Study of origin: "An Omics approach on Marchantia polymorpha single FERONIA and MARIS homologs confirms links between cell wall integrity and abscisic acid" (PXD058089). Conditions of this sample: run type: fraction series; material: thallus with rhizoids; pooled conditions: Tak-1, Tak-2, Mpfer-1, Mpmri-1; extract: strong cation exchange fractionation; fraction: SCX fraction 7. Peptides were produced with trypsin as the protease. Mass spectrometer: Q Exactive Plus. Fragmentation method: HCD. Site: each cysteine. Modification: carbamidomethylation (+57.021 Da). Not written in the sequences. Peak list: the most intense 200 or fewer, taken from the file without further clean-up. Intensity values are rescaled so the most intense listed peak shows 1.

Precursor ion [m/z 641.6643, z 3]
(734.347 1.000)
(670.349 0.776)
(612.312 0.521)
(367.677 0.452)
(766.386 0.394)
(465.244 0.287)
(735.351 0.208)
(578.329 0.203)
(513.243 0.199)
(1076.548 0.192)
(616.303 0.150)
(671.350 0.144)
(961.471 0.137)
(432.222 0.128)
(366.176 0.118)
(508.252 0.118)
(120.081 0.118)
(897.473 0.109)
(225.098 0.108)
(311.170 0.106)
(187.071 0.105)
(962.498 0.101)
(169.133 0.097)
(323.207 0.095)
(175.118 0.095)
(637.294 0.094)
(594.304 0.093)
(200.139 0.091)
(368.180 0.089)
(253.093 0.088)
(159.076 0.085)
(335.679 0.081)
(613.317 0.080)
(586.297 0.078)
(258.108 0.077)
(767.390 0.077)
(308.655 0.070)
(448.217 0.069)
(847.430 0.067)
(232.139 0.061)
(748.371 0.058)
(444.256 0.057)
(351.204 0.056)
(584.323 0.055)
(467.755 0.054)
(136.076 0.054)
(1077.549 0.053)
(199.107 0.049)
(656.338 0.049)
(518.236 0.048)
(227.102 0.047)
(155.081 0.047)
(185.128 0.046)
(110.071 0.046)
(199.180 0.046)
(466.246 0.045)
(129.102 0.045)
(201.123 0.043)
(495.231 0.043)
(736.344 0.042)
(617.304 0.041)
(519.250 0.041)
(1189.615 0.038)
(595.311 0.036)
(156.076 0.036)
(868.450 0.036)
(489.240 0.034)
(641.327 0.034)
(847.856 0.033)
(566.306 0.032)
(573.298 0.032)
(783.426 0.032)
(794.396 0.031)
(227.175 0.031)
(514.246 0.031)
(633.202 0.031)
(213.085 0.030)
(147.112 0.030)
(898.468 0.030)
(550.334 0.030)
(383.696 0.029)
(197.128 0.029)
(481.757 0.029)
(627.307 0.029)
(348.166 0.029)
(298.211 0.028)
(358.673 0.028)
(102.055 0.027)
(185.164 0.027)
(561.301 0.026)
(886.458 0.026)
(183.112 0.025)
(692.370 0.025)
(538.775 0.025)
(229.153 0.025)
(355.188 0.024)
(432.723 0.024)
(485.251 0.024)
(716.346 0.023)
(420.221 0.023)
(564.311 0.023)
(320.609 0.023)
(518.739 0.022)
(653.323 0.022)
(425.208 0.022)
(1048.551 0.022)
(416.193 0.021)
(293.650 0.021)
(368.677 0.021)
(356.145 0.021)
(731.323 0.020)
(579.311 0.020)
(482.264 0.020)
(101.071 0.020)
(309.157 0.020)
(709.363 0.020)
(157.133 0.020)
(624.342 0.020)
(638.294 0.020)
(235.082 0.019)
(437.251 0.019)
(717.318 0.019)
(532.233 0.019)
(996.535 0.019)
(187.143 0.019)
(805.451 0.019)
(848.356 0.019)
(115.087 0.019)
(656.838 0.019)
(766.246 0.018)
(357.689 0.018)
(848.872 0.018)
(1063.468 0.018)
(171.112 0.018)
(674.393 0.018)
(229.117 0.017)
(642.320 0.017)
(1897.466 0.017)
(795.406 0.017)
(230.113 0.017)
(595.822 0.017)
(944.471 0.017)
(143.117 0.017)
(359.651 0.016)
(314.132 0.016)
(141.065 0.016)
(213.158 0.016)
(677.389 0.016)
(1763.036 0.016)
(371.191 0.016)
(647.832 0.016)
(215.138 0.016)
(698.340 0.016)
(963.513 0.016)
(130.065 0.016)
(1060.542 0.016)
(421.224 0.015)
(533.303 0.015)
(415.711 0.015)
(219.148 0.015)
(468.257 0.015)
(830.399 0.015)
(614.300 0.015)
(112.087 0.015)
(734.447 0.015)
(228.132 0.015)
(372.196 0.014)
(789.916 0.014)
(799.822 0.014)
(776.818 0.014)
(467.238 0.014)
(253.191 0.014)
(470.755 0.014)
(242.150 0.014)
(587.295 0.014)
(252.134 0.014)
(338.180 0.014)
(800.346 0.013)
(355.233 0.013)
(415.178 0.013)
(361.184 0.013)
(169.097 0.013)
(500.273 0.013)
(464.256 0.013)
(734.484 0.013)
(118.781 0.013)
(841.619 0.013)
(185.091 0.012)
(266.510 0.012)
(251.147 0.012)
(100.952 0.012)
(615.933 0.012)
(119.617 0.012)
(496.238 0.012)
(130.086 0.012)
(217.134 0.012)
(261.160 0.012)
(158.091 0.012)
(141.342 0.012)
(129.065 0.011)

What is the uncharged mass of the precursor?
M = (m/z − 1.00728) × 3 = 1921.971 Da.

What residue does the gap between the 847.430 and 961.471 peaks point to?
Observed 114.041, residue mass 114.043, matched to asparagine (N).

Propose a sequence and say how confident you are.
N(deam)HLFVPGPVNIPESVM(ox)R, 0.99

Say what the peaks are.
imm E (102.06), imm H (110.07), imm R-NH3 (112.09), imm F (120.08), internal-PG (155.08), y1-NH3 (158.09), internal-VP-CO (169.13), y1 (175.12), internal-VP (197.13), internal-PE-CO (199.11), internal-NI-CO (200.14), a2 (225.10), internal-PE (227.10), internal-NI (228.13), b2-H2O (235.08), internal-HL (251.15), internal-PGP (252.13), b2 (253.09), internal-LF (261.16), internal-PVN (311.17), internal-PES (314.13), y6-CH4SO²⁺ (335.68), a3 (338.18), b3-H2O (348.17), internal-VPGP (351.20), b6²⁺ (355.19), y6-H2O²⁺ (358.67), b3 (366.18), y6²⁺ (367.68), y6²⁺ M+1 (368.18), b7²⁺ (383.70), b8²⁺ (432.22), b8²⁺ M+1 (432.72), y4-CH4SO (444.26), internal-PGPVN (465.24), internal-PGPVN M+1 (466.25), b9²⁺ (481.76), a4 (485.25), b4-H2O (495.23), b4-H2O M+1 (496.24), y4 (508.25), b4 (513.24), b4 M+1 (514.25), b10²⁺ (538.78), y5-CH4SO (573.30), internal-PGPVNI (578.33), b5-H2O (594.30), b5-H2O M+1 (595.31), b5 (612.31), b5 M+1 (613.32), y12-CH4SO²⁺ (624.34), y5 (637.29), y5 M+1 (638.29), y12²⁺ (656.34), y12²⁺ M+1 (656.84), y6-CH4SO (670.35), y6-CH4SO M+1 (671.35), b6 (709.36), y6-NH3 (717.32), y6 (734.35), y6 M+1 (735.35), b7-H2O (748.37), b7 (766.39), b7 M+1 (767.39), y7-NH3 (830.40), y7 (847.43), y8-CH4SO (897.47), y8 (961.47), b9 (962.50), a10 (1048.55), y9 (1060.54), b10 (1076.55), b10 M+1 (1077.55)

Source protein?
alanine--glyoxylate transaminase (Mp_1g21010, A0AAF6ASH8), residues 11 to 27; the same sequence is also encoded elsewhere (other genes: 1).

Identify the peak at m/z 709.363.
m/z 709.363 is b6: the first 6 residues (NHLFVP), charge 1+.

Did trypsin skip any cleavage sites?
Count: 0.